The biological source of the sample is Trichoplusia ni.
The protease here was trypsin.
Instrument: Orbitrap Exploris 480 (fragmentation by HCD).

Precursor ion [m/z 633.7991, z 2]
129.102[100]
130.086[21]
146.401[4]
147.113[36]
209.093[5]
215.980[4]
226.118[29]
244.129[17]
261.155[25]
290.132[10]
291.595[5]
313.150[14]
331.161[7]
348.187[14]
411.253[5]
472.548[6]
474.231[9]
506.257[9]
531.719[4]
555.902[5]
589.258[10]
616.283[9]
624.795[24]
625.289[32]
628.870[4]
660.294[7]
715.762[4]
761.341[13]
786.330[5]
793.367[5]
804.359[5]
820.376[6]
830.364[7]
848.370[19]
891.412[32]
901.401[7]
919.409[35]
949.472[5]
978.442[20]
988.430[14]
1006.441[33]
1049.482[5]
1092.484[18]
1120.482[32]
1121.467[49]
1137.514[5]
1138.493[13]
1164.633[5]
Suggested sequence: MWRDATSASNK 0.99
Modifications: none; Molecular formula: C52H83N17O18S; Calculated monoisotopic mass: 1265.5823 Da; Precursor error: +1.1 ppm; Intensity explained: 75%; Bonds covered: 9 of 10; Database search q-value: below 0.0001; Protein: Coatomer subunit beta' (LOC113504086, A0A7E5WNS7); Species: Trichoplusia ni; Measured neutral mass: 1265.584 Da
Ion assignments: 129.102 (y1-H2O) | 147.113 (y1) | 919.409 (b8) | 1006.441 (b9) | 625.289 (parent-NH3^2+) | 891.412 (a8) | 1120.482 (b10) | 261.155 (y2) | 624.795 (parent-H2O^2+) | 130.086 (y1-NH3) | 978.442 (a9) | 848.370 (b7) | 1092.484 (a10) | 244.129 (y2-NH3) | 348.187 (y3) | 988.430 (b9-H2O) | 761.341 (b6) | 290.132 (a2) | 589.258 (b4) | 474.231 (b3) | 506.257 (y5) | 331.161 (y3-NH3) | 660.294 (b5) | 830.364 (b7-H2O) | 901.401 (b8-H2O) | 820.376 (a7) | 949.472 (y9) | 793.367 (y8)